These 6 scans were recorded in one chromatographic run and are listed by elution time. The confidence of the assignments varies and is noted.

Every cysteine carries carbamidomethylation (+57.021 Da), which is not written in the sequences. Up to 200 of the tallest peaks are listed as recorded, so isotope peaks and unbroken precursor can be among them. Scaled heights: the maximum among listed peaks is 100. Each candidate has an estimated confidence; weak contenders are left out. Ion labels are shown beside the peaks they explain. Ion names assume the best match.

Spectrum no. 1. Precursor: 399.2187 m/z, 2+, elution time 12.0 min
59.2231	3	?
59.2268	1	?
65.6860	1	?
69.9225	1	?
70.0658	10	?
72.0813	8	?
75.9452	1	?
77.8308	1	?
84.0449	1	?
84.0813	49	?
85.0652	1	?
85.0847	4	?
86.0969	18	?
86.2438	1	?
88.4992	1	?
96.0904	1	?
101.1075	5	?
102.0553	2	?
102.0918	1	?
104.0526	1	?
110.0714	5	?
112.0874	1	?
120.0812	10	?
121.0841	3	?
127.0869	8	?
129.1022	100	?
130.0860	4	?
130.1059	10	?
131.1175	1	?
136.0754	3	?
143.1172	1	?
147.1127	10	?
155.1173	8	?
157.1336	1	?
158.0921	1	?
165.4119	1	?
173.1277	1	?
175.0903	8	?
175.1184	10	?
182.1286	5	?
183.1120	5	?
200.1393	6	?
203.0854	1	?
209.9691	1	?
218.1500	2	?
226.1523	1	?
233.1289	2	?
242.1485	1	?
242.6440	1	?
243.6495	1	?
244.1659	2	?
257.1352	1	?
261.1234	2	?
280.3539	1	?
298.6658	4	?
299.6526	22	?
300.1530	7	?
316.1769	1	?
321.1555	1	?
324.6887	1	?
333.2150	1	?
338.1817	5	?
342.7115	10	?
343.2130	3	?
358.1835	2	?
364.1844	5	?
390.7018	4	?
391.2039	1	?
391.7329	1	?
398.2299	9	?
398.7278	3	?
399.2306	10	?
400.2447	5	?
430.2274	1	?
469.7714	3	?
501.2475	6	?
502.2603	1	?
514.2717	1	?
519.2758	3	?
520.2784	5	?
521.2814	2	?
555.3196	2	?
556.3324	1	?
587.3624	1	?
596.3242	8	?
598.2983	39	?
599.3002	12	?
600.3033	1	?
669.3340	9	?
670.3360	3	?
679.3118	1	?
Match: unidentified

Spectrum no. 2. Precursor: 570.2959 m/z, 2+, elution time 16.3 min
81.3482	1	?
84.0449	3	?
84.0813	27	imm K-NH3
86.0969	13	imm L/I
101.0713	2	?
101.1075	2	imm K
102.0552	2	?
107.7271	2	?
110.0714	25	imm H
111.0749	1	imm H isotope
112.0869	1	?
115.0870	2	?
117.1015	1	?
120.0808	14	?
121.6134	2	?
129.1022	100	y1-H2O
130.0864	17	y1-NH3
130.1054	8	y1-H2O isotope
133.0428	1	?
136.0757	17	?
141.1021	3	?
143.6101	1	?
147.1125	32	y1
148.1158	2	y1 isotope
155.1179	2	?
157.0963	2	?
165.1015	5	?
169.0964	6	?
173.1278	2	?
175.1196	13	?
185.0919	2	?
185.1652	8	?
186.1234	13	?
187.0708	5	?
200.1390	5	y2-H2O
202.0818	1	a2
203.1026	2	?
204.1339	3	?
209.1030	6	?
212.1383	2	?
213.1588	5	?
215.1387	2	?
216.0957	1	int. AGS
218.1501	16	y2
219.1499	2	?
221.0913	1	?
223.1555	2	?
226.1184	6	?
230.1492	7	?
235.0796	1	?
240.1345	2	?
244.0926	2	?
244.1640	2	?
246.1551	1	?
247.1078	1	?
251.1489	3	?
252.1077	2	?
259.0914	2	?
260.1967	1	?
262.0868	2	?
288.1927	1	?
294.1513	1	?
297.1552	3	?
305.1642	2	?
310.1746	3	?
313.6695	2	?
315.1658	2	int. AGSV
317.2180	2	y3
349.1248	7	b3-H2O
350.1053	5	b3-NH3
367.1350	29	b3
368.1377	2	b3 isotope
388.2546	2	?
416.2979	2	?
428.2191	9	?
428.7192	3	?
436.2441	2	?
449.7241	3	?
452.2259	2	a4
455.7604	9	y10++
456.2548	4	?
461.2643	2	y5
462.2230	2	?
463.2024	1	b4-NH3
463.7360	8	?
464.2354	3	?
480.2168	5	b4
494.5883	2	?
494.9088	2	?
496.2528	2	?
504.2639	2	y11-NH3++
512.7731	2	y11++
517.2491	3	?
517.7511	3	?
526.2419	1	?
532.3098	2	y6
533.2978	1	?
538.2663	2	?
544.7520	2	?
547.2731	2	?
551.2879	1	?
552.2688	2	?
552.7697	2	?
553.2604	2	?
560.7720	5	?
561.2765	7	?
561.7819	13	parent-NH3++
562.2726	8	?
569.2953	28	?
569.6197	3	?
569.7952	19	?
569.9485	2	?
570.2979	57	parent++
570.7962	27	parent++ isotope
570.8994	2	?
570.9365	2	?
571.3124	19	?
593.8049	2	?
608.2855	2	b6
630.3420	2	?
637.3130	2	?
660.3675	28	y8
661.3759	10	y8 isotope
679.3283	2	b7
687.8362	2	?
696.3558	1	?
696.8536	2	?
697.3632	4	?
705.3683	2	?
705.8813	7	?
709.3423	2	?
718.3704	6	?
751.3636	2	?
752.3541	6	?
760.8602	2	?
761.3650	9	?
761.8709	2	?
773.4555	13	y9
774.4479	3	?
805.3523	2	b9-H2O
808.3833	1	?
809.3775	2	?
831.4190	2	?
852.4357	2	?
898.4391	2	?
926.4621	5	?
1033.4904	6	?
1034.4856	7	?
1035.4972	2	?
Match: DNHIGAAGSVAK
Confidence in the match: 99%
PTMs: none
Precursor error: +3.6 ppm
Explained intensity: 53%
Bonds covered: 9 of 11

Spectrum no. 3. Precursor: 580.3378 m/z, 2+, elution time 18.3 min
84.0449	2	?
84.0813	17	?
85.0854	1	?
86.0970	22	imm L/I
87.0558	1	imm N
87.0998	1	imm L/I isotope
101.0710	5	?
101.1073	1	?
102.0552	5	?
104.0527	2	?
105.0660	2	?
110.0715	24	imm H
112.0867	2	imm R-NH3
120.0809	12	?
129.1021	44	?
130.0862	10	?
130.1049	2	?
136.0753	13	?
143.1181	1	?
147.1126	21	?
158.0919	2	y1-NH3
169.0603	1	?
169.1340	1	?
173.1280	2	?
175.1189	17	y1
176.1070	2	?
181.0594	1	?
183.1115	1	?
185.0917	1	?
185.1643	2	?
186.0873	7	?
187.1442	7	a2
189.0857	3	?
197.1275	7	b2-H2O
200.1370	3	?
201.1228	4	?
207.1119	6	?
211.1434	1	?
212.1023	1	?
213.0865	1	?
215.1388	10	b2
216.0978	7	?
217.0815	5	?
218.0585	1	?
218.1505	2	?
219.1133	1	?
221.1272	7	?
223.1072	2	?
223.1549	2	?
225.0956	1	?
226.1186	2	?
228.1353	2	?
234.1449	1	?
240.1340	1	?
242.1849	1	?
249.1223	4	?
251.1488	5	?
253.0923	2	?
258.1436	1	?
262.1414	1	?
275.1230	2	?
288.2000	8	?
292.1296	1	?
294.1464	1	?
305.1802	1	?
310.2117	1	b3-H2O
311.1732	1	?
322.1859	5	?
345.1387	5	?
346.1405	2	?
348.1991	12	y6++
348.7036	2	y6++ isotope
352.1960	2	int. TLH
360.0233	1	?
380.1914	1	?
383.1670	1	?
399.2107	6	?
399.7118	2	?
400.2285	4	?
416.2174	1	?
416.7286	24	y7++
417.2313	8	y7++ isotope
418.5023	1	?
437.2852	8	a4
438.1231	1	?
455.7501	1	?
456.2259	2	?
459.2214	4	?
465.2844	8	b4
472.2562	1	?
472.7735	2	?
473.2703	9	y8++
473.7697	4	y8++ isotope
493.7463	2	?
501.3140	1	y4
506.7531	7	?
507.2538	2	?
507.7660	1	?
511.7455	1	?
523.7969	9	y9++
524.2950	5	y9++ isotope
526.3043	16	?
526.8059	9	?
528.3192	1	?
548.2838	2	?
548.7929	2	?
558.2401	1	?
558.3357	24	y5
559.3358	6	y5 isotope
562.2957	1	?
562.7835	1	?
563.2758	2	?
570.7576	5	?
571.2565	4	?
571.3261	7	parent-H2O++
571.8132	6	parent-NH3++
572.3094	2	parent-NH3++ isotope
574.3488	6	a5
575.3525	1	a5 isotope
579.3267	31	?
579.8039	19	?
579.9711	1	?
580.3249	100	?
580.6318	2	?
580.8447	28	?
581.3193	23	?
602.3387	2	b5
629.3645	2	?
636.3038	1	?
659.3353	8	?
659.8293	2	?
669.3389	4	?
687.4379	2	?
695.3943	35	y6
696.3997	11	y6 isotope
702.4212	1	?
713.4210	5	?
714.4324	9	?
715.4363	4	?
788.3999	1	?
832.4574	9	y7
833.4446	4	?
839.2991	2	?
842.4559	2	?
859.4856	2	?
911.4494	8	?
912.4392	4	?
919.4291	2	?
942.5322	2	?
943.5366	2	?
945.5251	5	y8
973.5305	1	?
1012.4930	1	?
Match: ITLHHGIVNR
Confidence in the match: 95%
PTMs: none
Precursor error: -1.0 ppm
Explained intensity: 33%
Bonds covered: 7 of 9

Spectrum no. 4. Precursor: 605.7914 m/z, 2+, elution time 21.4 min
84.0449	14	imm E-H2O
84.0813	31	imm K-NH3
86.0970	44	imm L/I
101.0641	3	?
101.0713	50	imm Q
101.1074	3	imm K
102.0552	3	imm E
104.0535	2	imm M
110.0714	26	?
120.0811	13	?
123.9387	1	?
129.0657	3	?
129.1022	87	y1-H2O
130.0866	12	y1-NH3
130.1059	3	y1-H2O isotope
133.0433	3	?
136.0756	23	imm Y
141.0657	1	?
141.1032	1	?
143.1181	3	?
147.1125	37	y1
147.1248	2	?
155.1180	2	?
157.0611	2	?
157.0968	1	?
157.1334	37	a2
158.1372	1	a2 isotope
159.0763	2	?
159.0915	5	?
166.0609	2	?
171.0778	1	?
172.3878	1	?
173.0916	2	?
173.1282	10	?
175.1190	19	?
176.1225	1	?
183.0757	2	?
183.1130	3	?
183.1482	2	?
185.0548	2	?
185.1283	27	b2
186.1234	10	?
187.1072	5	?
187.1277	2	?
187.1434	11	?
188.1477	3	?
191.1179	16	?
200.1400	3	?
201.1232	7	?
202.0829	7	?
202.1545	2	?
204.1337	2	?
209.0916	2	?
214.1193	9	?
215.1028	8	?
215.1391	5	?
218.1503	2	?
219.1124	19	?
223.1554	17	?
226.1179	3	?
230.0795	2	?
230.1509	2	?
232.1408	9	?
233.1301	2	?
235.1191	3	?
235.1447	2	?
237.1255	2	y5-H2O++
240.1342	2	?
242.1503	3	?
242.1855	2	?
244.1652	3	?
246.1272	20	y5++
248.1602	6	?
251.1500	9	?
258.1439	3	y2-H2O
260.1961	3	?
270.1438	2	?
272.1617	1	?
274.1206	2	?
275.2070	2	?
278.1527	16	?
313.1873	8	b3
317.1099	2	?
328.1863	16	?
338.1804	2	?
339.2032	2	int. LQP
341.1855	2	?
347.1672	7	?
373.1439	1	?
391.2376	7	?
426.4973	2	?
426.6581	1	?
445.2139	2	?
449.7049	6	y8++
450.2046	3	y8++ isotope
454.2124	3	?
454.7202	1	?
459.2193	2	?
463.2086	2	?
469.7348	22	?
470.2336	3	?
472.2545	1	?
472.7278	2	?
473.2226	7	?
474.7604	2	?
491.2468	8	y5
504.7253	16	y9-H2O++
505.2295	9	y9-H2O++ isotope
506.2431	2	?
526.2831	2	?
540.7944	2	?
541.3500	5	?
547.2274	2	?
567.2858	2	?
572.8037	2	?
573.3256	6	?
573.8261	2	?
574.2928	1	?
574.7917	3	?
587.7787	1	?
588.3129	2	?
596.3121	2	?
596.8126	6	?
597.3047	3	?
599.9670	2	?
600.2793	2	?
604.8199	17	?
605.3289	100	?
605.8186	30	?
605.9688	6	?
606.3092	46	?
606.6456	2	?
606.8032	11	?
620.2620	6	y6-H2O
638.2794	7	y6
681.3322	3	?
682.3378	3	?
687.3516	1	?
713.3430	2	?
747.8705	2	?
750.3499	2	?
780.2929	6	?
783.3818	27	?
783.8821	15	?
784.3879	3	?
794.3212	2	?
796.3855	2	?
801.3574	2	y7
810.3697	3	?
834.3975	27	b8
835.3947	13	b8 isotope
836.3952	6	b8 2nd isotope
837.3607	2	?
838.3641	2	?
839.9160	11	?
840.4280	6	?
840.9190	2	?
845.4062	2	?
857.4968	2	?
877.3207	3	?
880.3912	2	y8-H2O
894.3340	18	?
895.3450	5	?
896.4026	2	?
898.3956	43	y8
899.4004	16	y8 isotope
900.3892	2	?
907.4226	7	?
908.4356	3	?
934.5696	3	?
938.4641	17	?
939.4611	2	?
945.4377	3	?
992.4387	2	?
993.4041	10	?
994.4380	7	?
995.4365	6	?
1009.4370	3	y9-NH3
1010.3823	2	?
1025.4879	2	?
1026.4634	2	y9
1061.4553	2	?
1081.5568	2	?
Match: ALQPYM[Oxidation]GGTEK
Confidence in the match: 85%
Runners-up: something unlisted (confidence 15%)
PTMs: oxidation on M6
Precursor error: -1.4 ppm
Explained intensity: 40%
Bonds covered: 7 of 10

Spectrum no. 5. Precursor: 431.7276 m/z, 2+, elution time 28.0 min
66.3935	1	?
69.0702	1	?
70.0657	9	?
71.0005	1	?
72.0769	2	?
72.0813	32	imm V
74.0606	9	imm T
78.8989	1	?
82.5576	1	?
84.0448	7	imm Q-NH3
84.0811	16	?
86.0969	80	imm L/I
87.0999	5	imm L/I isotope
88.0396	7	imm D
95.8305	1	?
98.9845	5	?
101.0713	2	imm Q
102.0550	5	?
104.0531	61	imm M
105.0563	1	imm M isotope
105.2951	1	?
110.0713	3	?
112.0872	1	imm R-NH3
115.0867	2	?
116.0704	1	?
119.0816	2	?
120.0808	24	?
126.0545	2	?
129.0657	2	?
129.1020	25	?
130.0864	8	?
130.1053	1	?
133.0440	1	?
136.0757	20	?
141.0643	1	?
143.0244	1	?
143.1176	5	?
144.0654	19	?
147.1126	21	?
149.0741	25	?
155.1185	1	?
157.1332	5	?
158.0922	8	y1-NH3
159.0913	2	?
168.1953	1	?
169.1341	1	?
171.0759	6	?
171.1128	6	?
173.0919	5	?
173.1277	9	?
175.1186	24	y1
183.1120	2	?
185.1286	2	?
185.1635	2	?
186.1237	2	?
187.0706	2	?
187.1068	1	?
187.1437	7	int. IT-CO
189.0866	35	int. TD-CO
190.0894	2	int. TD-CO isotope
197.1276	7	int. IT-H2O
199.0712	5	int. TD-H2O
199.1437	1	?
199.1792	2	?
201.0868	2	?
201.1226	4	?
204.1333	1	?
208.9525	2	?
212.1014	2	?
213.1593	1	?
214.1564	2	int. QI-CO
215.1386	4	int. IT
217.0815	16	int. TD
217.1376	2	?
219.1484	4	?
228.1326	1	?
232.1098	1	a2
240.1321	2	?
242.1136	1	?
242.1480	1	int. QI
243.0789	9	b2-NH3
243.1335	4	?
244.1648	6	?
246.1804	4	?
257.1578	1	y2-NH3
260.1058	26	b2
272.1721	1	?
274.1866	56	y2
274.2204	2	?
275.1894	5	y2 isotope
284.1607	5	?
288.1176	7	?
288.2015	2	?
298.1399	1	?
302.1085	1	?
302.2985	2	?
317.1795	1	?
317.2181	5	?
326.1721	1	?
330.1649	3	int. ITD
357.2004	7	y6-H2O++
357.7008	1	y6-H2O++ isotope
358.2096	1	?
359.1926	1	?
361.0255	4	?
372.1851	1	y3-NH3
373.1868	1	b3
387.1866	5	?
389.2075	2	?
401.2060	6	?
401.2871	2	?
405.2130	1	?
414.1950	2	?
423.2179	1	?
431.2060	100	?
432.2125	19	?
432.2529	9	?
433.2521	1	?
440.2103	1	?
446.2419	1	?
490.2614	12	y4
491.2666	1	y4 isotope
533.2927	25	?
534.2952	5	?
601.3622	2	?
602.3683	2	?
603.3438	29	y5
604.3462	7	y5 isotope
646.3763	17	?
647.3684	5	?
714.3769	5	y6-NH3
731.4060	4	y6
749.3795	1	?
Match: MQITDVR
Confidence in the match: 90%
PTMs: none
Precursor error: +3.3 ppm
Explained intensity: 47%
Bonds covered: 5 of 6

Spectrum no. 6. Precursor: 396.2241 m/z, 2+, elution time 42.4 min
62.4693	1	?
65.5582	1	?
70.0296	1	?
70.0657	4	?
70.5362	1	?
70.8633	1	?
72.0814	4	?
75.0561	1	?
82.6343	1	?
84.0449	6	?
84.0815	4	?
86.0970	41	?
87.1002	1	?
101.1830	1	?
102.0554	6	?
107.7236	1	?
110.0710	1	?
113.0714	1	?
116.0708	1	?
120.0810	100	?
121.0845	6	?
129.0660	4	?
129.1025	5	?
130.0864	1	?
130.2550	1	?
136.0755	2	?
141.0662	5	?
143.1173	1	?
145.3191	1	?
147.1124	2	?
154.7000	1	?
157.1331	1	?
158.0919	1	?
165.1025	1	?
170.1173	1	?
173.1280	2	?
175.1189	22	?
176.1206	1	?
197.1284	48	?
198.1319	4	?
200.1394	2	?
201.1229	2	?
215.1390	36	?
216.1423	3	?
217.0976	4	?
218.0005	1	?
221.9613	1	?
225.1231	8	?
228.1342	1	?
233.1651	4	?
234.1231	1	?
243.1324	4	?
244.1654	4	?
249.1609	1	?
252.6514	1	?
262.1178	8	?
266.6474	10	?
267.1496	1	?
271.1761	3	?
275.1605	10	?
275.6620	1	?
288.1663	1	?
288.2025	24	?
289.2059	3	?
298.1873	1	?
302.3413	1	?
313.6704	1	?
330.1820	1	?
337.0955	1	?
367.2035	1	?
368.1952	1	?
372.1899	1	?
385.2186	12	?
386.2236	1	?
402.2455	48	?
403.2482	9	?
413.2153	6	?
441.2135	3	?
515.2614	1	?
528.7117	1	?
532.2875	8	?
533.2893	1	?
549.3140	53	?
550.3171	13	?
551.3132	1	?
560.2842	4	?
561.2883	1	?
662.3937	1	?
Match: no peptide assigned

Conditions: Protease for the digest: trypsin.